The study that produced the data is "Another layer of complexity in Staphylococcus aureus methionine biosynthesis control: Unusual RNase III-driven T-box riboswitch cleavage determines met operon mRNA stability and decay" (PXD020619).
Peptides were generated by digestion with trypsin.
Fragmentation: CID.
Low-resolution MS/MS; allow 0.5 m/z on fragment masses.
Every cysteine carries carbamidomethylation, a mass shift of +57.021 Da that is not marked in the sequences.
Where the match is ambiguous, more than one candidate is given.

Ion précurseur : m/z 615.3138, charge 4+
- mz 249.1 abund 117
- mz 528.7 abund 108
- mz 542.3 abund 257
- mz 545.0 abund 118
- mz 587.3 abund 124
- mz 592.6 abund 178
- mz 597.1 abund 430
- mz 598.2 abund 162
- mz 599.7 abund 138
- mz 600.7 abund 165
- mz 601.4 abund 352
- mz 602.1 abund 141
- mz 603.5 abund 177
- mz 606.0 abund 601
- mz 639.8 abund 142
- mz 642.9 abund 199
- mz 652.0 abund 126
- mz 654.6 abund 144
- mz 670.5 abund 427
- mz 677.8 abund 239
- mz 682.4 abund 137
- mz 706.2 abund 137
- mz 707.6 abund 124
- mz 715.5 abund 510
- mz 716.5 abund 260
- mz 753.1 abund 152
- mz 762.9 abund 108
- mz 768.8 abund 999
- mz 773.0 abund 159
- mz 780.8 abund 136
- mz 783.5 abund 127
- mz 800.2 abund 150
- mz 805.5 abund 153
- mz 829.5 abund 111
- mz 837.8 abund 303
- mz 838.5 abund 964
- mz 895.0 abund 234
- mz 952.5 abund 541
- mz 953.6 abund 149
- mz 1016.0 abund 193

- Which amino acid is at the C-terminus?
  K (lysine).

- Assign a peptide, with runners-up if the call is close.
  #1 MHNDLK[+8.0142]EVLLTEEDIQNICK[+8.0142] (high)

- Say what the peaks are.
  542.3 y4
545.0 b9²⁺
597.1 b15³⁺
601.4 b10²⁺
639.8 b16³⁺
642.9 b11-H2O²⁺
652.0 b11²⁺
654.6 y16³⁺
670.5 y5
715.5 b18³⁺
768.8 b19³⁺
780.8 b13²⁺
783.5 y6
829.5 b14-H2O²⁺
838.5 b14²⁺
895.0 b15²⁺
1016.0 b17²⁺

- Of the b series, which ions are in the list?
  b9, b10, b11, b13, b14, b15, b16, b17, b18 and b19.